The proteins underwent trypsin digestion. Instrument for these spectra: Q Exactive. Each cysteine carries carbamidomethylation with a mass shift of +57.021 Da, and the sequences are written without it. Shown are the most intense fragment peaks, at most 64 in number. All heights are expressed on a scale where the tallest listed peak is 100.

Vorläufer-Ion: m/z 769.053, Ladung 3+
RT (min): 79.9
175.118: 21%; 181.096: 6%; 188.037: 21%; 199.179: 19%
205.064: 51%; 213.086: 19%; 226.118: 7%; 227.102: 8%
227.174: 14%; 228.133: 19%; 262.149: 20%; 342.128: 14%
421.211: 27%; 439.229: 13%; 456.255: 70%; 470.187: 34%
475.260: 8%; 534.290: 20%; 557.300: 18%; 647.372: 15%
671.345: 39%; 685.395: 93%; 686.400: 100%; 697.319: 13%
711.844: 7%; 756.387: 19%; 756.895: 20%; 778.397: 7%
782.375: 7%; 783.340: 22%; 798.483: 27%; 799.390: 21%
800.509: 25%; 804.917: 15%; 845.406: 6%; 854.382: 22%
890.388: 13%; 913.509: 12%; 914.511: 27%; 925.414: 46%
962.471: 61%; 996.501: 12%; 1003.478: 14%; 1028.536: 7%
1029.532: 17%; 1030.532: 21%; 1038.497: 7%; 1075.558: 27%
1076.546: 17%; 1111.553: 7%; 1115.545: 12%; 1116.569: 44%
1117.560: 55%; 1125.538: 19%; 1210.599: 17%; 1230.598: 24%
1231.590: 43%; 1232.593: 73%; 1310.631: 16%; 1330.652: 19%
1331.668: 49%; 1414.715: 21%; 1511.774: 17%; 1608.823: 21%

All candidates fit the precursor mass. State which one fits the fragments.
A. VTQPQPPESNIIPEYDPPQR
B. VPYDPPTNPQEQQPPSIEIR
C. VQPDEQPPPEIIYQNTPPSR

The peptide is VQPDEQPPPEIIYQNTPPSR (C).

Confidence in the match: firm, 99%
Identified fragments: 456.255 = y4, 962.471 = y8, 671.345 = y6, 470.187 = int QPDE, 1075.558 = y9, 1230.598 = b11, 799.390 = y7, 1414.715 = y12, 175.118 = y1, 1608.823 = y14, 262.149 = y2, 756.895 = y13^2+ 13C, 534.290 = int PPPEI, 756.387 = y13^2+, 228.133 = b2, 557.300 = y5, 1511.774 = y13, 647.372 = int PPPEII, 804.917 = y14^2+, 342.128 = int PDE, 697.319 = b6, 439.229 = y4-NH3, 782.375 = y7-NH3